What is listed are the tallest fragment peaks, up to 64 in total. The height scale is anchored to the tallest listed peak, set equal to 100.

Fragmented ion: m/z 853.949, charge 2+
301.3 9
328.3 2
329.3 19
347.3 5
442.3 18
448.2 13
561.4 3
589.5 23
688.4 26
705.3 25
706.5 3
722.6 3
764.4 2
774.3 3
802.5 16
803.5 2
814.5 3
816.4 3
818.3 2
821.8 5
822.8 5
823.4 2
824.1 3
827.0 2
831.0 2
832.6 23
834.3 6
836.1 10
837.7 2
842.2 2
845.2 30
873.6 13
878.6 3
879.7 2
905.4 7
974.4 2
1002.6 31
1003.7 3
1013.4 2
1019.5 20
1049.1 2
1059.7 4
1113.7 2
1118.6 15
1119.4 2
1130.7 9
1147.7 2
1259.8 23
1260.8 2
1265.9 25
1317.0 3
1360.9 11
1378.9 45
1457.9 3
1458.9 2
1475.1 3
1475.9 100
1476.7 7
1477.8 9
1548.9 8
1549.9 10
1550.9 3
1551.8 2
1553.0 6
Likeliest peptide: (tmt)-VLFVNAEGAETN(deam)GR
Probability: 98%
Formula: C71[13C]4H120N19[15N]O25
Intensity explained: 80%
Bond coverage: 12 of 13
Protein: Phospholipid/glycerol acyltransferase domain-containing protein (PAPYR_1783, A0ABQ8US52)
Protein positions: 185-198
Stretches of unproven order: G13-R14
Fragment matches:
301.3 9 a1
328.3 2 ?
329.3 19 b1
347.3 5 y3
442.3 18 b2
448.2 13 y4
561.4 3 a3
589.5 23 b3
688.4 26 b4 or y7-NH3
705.3 25 y7
706.5 3 y7 iso1
722.6 3 ?
764.4 2 ?
774.3 3 ?
802.5 16 b5
803.5 2 b5 iso1
814.5 3 ?
816.4 3 y8-H2O
818.3 2 ?
821.8 5 ?
822.8 5 ?
823.4 2 ?
824.1 3 ?
827.0 2 ?
831.0 2 ?
832.6 23 ?
834.3 6 y8
836.1 10 ?
837.7 2 ?
842.2 2 ?
845.2 30 parent-H2O++
873.6 13 b6
878.6 3 ?
879.7 2 ?
905.4 7 y9
974.4 2 ?
1002.6 31 b7
1003.7 3 b7 iso1
1013.4 2 ?
1019.5 20 y10
1049.1 2 ?
1059.7 4 b8
1113.7 2 b9-NH3
1118.6 15 y11
1119.4 2 ?
1130.7 9 b9
1147.7 2 ?
1259.8 23 b10
1260.8 2 b10 iso1
1265.9 25 y12
1317.0 3 ?
1360.9 11 b11
1378.9 45 y13
1457.9 3 b12-H2O
1458.9 2 ?
1475.1 3 ?
1475.9 100 b12
1476.7 7 b12 iso1
1477.8 9 ?
1548.9 8 ?
1549.9 10 ?
1550.9 3 ?
1551.8 2 ?
1553.0 6 ?

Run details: The analysed material came from Paratrimastix pyriformis. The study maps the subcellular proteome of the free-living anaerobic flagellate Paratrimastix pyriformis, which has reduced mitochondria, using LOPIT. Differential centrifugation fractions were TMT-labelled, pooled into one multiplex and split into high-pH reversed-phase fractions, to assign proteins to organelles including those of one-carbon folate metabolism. Recorded for this sample: material: cells; tmt channels: differential centrifugation subcellular fractions (LOPIT). Digested with trypsin. Spectra were acquired by CID fragmentation; the instrument was Orbitrap Fusion. The fragment scans are low resolution (about ±0.5 m/z).